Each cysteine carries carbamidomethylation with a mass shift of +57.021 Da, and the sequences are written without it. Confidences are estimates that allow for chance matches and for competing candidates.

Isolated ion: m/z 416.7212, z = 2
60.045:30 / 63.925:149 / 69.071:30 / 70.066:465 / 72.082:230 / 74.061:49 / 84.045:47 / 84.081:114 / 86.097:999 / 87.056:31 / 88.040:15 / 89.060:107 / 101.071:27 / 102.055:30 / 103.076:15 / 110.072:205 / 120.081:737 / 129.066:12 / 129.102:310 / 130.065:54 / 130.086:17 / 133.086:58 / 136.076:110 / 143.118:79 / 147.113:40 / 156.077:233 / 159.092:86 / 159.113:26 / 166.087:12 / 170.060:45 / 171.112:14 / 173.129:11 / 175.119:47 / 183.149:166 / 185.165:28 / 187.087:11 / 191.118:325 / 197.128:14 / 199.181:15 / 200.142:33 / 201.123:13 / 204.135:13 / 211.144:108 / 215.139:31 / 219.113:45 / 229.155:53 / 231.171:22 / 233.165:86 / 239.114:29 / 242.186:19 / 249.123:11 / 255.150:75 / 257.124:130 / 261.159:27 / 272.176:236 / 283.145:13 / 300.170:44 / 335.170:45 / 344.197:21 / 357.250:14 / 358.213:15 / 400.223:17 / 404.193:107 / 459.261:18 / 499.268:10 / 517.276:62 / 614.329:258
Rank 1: AFPLFTH, probability 0.95
Formula: C42H57N9O9
Monoisotopic mass: 831.4279 Da
Explained intensity: 62%
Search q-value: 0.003
Neutral mass: 831.428 Da
Specificity: one end was not made by the enzyme
Residues the ladder does not order: A1-F2
Fragment assignments: 86.097 (immonium L/I), 120.081 (immonium F), 70.066 (immonium P), 191.118 (a(2)), 614.329 (y(5)), 156.077 (y(1)), 110.072 (immonium H), 183.149 (internal-PL-28), 257.124 (y(2)), 211.144 (internal-PL), 404.193 (y(3)), 233.165 (internal-LF-28), 517.276 (y(4)), 74.061 (immonium T), 219.113 (b(2)), 239.114 (y(2)-18), 261.159 (internal-LF), 459.261 (internal-PLFT), 358.213 (internal-FPL), 249.123 (internal-FT), 499.268 (y(4)-18)

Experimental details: Species: Mus musculus. Sample conditions: strain: NOD; material: pancreatic islets. The digesting enzyme was trypsin. Source instrument: timsTOF. Processing: isotope clusters collapsed and converted to charge 1; other peaks left as measured.